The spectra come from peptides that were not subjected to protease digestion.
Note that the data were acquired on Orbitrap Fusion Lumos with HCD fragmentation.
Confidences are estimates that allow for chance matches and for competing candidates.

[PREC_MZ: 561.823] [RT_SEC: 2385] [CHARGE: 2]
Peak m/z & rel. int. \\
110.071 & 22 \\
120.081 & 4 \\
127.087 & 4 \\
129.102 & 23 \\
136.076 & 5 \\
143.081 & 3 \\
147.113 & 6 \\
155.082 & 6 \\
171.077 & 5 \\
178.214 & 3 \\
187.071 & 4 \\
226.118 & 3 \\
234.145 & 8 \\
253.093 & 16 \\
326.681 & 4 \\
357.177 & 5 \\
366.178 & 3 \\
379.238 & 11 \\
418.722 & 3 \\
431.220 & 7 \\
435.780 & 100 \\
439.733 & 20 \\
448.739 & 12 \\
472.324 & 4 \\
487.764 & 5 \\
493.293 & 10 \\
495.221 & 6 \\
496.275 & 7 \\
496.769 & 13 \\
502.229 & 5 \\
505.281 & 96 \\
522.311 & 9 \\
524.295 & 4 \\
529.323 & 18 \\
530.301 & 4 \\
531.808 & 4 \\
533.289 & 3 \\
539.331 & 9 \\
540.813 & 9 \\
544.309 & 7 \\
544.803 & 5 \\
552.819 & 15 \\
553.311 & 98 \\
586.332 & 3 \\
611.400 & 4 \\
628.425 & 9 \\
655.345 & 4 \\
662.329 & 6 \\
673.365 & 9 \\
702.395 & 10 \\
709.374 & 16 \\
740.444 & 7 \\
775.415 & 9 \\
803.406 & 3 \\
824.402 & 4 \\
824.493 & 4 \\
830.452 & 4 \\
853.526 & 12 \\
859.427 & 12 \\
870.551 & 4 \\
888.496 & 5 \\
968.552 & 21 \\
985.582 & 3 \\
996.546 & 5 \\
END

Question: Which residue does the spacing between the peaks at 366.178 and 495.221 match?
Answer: Observed 129.043, residue mass 129.043, matched to glutamate (E).

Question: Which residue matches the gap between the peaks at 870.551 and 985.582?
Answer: The observed gap, 115.031, agrees with the residue mass of aspartate (D), 115.027.

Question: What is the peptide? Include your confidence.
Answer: HDLERARLL (0.99)

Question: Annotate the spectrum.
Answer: 472.324 y_4+ | 628.425 y_5+ | 379.238 y_6++ | 870.551 y_7+ | 435.780 y_7++ | 985.582 y_8+ | 493.293 y_8++ | 253.093 b_2+ | 366.178 b_3+ | 495.221 b_4+ | 439.733 b_7++ | 496.275 b_8++ | 611.400 y_5-NH3+ | 740.444 y_6-NH3+ | 853.526 y_7-NH3+ | 968.552 y_8-NH3+ | 431.220 b_7-NH3++ | 487.764 b_8-NH3++ | 552.819 precursor-H2O++ | 553.311 precursor-NH3++ | 110.071 Imm-H